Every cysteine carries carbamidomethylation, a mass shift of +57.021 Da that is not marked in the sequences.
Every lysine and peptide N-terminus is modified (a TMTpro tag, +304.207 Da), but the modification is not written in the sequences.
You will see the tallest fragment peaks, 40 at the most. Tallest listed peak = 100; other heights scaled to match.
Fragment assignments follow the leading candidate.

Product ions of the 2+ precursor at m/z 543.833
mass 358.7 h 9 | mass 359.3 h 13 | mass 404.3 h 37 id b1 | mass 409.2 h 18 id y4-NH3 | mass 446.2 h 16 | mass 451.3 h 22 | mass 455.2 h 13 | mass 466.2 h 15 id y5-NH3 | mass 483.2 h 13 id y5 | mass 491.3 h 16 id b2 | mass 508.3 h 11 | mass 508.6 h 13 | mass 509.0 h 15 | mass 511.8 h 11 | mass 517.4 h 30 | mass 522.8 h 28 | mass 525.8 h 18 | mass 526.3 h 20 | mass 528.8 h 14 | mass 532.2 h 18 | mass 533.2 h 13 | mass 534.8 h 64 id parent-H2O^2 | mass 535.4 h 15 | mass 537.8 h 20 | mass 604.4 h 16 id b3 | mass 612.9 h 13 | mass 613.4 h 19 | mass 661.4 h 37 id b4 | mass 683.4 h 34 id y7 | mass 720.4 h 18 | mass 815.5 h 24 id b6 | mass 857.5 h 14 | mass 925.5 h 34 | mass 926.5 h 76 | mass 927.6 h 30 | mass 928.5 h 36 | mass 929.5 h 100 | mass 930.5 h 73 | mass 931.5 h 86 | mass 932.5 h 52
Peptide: VSIGPGPR
ID confidence: high
Modifications: only the fixed ones
Theoretical neutral mass: 1085.6518 Da
Bonds covered: 5 of 7
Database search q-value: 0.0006
Protein match: Serine/threonine-protein kinase AfsK (KY5_3525c, A0A291QAN7)
Position in protein: 357-364
Species: Streptomyces formicae
Residues the ladder does not order: P5-G6, P7-R8

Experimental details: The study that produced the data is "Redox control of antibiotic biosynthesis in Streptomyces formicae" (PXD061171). The sample derives from Streptomyces formicae. Recorded for this sample: material: whole-cell biomass; medium: SFM agar; time: 5 days growth. Digestion enzyme: trypsin. Instrument = Orbitrap Eclipse; fragmentation = CID. Fragment tolerance: 0.5 m/z.